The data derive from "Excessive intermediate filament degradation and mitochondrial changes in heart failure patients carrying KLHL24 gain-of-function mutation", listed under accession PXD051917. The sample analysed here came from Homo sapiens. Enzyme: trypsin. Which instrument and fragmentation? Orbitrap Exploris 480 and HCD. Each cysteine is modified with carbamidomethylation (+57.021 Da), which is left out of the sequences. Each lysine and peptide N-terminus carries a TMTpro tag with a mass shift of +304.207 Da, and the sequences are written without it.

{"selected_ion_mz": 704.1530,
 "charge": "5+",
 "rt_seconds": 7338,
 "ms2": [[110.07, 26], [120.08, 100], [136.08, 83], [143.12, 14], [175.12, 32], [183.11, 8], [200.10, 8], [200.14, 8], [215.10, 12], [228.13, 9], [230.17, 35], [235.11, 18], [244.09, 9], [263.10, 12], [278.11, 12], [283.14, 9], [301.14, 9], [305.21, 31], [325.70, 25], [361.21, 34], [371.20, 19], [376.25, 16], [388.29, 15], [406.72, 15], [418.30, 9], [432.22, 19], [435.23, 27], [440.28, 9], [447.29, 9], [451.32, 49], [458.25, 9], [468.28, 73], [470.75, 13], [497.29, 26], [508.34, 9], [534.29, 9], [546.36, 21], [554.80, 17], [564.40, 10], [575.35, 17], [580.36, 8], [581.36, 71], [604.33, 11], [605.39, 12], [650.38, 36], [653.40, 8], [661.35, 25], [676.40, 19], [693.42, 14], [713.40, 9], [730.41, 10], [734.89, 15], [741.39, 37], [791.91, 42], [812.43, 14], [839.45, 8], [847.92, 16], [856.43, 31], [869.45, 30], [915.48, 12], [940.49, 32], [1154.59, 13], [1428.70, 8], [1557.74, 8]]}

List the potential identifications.
YLCAGAVDFYNNLENFNVDKEAGER, probability 0.99

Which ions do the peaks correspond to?
175.12 is y1, 432.22 is y4, 497.29 is y6++, 554.80 is y7++, 604.33 is y8++, 661.35 is y9++, 734.89 is y10++, 791.91 is y11++, 856.43 is y12++, 468.28 is b1, 581.36 is b2, 741.39 is b3, 812.43 is b4, 869.45 is b5, 940.49 is b6, 1154.59 is b8, 847.92 is y12-NH3++, 440.28 is a1, 713.40 is a3, 200.10 is int(AGA), 200.14 is int(NL-CO), 215.10 is int(VD), 228.13 is int(NL), 235.11 is int(DF-CO), 244.09 is int(EN), 263.10 is int(DF), 278.11 is int(YN), 120.08 is immonium F, 136.08 is immonium Y, 305.21 is whole tag